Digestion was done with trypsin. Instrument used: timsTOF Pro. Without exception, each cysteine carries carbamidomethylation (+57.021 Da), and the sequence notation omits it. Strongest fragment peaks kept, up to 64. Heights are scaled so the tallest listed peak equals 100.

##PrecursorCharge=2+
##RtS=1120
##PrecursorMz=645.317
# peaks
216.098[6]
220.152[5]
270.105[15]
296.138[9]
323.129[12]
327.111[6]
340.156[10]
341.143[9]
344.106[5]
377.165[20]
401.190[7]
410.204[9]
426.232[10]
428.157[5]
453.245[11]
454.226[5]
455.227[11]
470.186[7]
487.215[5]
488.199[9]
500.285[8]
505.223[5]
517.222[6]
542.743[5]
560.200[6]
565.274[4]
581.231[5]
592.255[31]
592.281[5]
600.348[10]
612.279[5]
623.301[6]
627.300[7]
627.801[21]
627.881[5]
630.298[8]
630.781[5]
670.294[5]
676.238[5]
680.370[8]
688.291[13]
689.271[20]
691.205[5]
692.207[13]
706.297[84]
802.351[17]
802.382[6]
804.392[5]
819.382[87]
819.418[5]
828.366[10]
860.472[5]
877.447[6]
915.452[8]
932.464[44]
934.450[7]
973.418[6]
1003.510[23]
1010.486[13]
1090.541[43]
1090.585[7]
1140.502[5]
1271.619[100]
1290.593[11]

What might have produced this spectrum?
QASALLNSQDDK - 0.99

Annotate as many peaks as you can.
377.165 → y3 +DDK
505.223 → y4 +Q
592.255 → y5 +S
706.297 → y6 +N
819.382 → y7 +L
932.464 → y8 +L
1003.510 → y9 +A
1090.541 → y10 +S
487.215 → y4-H2O
488.199 → y4-NH3
688.291 → y6-H2O
689.271 → y6-NH3
802.351 → y7-NH3
401.190 → y7-H2O++
270.105 → b3-NH3
340.156 → b4-H2O
341.143 → b4-NH3
453.245 → b5-H2O
454.226 → b5-NH3
680.370 → b7-H2O
1010.486 → b10-H2O
216.098 → internal SQ